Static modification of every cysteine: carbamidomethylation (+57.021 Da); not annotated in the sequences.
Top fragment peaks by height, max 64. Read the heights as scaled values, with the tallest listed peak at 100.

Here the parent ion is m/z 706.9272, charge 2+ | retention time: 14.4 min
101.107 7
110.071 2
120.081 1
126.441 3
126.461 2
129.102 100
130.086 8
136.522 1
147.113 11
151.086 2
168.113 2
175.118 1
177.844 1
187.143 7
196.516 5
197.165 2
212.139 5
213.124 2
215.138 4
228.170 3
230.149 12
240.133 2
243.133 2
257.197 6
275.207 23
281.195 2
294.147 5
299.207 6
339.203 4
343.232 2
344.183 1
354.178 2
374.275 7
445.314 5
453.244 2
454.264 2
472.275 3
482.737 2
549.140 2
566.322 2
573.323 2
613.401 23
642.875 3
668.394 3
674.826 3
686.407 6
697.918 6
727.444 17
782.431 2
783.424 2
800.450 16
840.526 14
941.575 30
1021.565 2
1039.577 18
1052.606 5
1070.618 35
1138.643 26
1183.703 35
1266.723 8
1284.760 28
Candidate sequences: {"KTIETLNPAAVKK": "99%"}
Monoisotopic mass: 1411.8399 Da; Precursor error: -0.0 ppm; Intensity explained: 92%; Source protein: PH domain-containing protein (SMACR_00211, A0A8S9A1B3); Position in protein: 222-234; Protein's organism: Sordaria macrospora; Order not shown by the fragments: P8-A9
Explained peaks:
  101.107 a1
  129.102 y1-H2O
  130.086 y1-NH3
  147.113 y1
  187.143 int TI-CO
  212.139 b2-H2O
  213.124 b2-NH3
  215.138 int TI
  228.170 int VK
  230.149 b2
  240.133 int PAA
  243.133 int IE
  257.197 y2-H2O
  275.207 y2
  299.207 int AVK
  339.203 int PAAV
  343.232 b3
  344.183 int TIE
  354.178 int NPAA
  374.275 y3
  445.314 y4
  454.264 b4-H2O
  472.275 b4
  573.323 b5
  613.401 y6
  642.875 y12^2+
  668.394 b6-H2O
  686.407 b6
  697.918 precursor-H2O^2+
  727.444 y7
  782.431 b7-H2O
  783.424 b7-NH3
  800.450 b7
  840.526 y8
  941.575 y9
  1021.565 b10-H2O
  1039.577 b10
  1052.606 y10-H2O
  1070.618 y10
  1138.643 b11
  1183.703 y11
  1284.760 y12

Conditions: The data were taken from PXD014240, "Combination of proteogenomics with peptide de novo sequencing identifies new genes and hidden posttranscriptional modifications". Organism of origin: Sordaria macrospora. Conditions of this sample: strain: R19027 (wild type); genotype: wild type; genome: PRJNA391581; material: mycelium; time: 7 days; medium: BMM liquid medium; method: trypsin digestion, pH 8. The digestion used trypsin.